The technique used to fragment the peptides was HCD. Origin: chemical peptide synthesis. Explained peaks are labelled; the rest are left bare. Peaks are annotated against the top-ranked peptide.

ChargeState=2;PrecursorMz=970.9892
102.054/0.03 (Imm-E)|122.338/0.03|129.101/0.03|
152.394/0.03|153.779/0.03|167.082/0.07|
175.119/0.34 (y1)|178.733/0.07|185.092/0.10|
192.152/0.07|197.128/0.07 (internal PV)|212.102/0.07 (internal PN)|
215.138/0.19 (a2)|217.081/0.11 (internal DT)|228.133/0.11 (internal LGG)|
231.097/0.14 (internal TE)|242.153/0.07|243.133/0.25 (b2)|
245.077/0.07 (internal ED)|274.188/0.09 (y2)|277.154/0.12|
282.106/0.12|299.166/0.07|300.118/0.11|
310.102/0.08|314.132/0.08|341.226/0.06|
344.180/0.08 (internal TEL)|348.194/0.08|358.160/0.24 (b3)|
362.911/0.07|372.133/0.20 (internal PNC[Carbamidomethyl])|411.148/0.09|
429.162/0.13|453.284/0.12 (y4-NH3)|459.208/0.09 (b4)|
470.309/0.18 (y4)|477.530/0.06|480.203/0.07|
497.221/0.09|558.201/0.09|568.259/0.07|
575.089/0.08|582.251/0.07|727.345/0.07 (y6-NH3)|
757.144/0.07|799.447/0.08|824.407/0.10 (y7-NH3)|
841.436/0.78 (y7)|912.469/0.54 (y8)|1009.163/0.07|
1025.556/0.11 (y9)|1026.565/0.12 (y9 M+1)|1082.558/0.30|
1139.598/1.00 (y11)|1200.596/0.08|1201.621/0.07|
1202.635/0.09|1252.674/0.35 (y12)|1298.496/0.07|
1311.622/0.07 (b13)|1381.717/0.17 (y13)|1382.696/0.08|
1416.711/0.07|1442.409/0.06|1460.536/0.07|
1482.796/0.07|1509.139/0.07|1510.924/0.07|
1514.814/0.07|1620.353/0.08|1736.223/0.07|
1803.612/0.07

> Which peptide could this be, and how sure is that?
* LEDTTELGGLAPNC[Carbamidomethyl]PVVR (99%)

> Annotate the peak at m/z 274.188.
Identity of m/z 274.188: y2 - the last 2 residues (VR), charge 1+.

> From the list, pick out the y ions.
y1, y2, y4, y7, y8, y9, y11, y12 and y13.

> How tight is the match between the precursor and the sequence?
A theoretical m/z of 970.9909 puts the error at -1.8 ppm.

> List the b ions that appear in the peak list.
b2, b3, b4 and b13.